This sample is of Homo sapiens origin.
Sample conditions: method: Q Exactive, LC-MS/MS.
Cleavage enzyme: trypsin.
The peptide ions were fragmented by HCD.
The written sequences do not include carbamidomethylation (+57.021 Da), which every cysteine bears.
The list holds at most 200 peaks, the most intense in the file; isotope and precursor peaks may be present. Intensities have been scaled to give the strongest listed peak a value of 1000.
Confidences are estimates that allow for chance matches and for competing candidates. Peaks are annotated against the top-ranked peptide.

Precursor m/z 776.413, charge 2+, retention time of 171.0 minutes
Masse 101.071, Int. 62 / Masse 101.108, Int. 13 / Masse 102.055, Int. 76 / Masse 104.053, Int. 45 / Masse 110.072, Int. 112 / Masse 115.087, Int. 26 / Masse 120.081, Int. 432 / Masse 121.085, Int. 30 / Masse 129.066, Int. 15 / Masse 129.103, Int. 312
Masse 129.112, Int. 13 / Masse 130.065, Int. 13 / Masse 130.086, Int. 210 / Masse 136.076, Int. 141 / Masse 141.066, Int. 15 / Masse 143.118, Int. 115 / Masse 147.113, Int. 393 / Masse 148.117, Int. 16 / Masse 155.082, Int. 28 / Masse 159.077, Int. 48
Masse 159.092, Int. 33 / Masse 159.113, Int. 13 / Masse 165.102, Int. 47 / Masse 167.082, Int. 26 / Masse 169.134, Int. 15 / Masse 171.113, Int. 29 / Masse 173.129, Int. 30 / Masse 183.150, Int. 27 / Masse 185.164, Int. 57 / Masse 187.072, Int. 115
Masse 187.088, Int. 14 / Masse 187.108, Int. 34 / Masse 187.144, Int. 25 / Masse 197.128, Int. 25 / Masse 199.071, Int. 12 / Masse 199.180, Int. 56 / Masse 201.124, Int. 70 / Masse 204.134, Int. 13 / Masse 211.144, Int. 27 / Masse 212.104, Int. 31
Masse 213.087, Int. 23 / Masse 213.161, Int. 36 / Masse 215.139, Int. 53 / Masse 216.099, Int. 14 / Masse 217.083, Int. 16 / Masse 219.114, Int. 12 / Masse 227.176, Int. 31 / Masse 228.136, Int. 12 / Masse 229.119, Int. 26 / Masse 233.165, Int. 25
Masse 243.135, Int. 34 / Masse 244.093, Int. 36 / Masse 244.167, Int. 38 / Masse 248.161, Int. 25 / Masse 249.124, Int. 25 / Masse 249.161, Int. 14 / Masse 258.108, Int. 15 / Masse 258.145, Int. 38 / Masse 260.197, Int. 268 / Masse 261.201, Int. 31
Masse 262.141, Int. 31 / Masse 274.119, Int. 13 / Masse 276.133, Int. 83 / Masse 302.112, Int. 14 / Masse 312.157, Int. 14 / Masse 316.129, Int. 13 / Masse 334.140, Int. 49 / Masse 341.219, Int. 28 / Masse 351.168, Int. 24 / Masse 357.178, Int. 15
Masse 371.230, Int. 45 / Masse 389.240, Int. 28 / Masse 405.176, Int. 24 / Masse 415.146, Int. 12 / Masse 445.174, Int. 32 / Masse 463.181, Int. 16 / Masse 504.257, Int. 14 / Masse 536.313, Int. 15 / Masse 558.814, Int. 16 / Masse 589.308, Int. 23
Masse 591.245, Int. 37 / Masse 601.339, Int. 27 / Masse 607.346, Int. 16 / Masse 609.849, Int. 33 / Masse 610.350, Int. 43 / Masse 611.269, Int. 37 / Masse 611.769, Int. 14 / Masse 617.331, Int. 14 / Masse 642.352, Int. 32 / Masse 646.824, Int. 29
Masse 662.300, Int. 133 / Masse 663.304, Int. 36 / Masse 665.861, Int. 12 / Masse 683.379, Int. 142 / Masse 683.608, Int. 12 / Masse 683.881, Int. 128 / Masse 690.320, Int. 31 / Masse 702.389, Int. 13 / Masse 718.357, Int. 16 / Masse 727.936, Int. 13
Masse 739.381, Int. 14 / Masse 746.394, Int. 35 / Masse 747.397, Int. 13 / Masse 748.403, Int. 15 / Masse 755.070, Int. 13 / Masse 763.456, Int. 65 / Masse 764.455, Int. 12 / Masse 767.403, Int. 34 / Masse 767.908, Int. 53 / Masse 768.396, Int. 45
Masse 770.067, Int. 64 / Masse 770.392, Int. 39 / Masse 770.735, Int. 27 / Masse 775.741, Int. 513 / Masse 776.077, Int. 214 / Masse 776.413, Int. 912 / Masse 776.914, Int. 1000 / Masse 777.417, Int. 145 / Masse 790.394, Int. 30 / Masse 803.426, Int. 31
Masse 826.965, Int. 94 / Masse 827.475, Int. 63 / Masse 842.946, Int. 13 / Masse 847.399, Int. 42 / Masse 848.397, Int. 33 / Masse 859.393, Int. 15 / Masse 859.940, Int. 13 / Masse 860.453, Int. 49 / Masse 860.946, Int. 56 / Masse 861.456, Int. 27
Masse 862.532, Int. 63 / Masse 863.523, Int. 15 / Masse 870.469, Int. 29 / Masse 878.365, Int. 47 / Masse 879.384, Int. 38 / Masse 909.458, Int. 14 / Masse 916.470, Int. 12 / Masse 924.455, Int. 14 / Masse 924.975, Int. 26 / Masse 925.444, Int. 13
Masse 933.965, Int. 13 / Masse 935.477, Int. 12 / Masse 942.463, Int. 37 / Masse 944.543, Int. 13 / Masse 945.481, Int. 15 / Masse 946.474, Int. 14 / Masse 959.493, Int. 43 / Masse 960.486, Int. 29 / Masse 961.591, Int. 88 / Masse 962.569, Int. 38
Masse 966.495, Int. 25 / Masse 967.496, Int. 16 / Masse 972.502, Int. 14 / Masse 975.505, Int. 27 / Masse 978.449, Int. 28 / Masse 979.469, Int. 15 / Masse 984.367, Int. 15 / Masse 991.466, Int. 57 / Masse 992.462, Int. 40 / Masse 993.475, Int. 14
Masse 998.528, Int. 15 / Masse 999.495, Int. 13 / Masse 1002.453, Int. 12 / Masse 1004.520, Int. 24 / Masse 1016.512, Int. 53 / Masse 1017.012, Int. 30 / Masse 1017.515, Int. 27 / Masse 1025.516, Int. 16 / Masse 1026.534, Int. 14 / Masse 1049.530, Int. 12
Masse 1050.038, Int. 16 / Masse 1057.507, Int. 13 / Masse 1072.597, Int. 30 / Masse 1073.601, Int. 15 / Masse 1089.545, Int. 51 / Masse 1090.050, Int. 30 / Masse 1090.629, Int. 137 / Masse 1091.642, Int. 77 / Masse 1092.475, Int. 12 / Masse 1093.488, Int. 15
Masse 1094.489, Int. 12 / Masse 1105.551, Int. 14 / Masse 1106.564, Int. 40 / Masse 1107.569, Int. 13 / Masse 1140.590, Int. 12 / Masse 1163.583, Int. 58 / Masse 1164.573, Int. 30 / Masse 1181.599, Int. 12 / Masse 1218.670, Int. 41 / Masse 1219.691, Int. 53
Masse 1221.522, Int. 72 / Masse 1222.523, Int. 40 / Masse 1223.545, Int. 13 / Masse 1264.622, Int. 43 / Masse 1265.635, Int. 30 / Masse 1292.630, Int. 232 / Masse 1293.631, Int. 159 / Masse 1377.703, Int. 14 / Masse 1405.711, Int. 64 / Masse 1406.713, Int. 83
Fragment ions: 147.113 y1, 260.197 y2, 389.240 y3, 536.313 y4, 607.346 y5, 763.456 y6, 862.532 y7, 961.591 y8, 1090.629 y9, 1218.670 y10, 609.849 y10^2, 683.379 y11^2, 187.072 b2, 334.140 b3, 591.245 b5, 690.320 b6, 945.481 b8, 1016.512 b9, 1163.583 b10, 1292.630 b11, 646.824 b11^2, 1405.711 b12, 129.103 y1-18, 130.086 y1-17, 371.230 y3-18, 944.543 y8-17, 1072.597 y9-18, 601.339 y10-17^2, 739.381 y12-17^2, 316.129 b3-18, 445.174 b4-17, 999.495 b9-17, 159.077 a2, 767.403 p-18^2, 767.908 p-17^2, 776.413 p^2, 201.124 int. EV-28, 215.139 int. EL-28, 219.114 int. AF, 229.119 int. EV, 243.135 int. EL, 258.108 int. QE, 276.133 int. FQ, 357.178 int. QEV, 405.176 int. EFQ, 504.257 int. RAFE, 101.071 Q immonium, 101.108 K immonium, 102.055 E immonium, 120.081 F immonium, 129.112 R immonium, 121.085 F immonium isotope, 148.117 y1 isotope, 261.201 y2 isotope, 610.350 y10^2 isotope, 683.881 y11^2 isotope, 764.455 y6 isotope, 776.914 p^2 isotope, 777.417 p^2 2nd isotope, 1017.515 b9 isotope, 1073.601 y9-18 isotope, 1091.642 y9 isotope, 1293.631 b11 isotope, 1406.713 b12 isotope
Best candidate: GEFQEVVRAFELK, confident, 99%
Elemental formula: C71H110N18O21
Theoretical neutral mass: 1550.8093 Da
Bond coverage: 11 of 12
Protein: Transducin beta-like protein 2 (TBL2, Q9Y4P3)
Species: Homo sapiens
Neutral mass: 1550.811 Da
Residues the ladder does not order: G1-E2